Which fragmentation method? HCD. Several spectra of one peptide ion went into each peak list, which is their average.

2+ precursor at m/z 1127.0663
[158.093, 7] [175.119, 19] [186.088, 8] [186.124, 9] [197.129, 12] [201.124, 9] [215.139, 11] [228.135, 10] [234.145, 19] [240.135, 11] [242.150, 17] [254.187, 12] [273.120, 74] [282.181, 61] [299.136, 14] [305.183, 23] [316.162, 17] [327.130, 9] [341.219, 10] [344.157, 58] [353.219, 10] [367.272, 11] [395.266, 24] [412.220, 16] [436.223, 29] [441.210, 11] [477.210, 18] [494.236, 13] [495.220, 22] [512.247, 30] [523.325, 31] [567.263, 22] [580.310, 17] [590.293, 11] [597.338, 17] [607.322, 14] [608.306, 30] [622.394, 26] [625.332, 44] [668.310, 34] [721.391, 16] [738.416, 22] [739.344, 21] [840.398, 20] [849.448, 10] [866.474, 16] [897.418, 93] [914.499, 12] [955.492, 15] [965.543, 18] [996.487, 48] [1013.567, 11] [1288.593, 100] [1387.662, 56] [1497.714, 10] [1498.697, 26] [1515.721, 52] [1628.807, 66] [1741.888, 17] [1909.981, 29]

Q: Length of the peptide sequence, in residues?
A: Number of residues: 22.

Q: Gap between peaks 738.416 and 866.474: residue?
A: Measured gap 128.058 versus residue mass 128.059: a match to glutamine (Q).

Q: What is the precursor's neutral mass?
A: Multiplying (m/z − 1.00728) by 2 gives a neutral mass of 2252.118 Da.

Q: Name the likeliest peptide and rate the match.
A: TGNAPAILQVYEVGTATMMASK
Reliability: 99%

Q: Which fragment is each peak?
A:
ion	m/z
y12	1288.593
y9	897.418
b3	273.120
y15	1628.807
int. PAI	282.181
b4	344.157
y13	1387.662
y14	1515.721
y10	996.487
b7	625.332
y6	668.310
int. PAILQ	523.325
b7-NH3	608.306
b6	512.247
y18	1909.981
y4	436.223
int. PAILQV	622.394
y14-NH3	1498.697
int. PAIL	395.266
y3	305.183
b8	738.416
y5	567.263
b6-NH3	495.220
y7	739.344
y8	840.398
y2	234.145
b10	965.543
int. LQ	242.150
a7	597.338
a4	316.162
y16	1741.888
b8-NH3	721.391
b9	866.474
y18 2+	955.492
b7-H2O	607.322
b6-H2O	494.236
b5	441.210
int. APA	240.135
int. LQV	341.219
int. QV	228.135
b9-NH3	849.448
int. APAI	353.219
b4-NH3	327.130
int. NA	186.088
int. NA-CO	158.093

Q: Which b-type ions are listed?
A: b3, b4, b5, b6, b7, b8, b9 and b10.

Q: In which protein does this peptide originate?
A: sn-glycerol-3-phosphate-binding periplasmic protein UgpB (ugpB, P0AG80), residues 78 to 99.

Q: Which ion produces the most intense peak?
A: Peak at m/z 1288.593, assigned y12: the last 12 residues (YEVGTATMMASK), charge 1+.

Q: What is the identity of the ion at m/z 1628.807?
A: mz=1628.807; ion=y15; description=the last 15 residues (LQVYEVGTATMMASK), charge 1+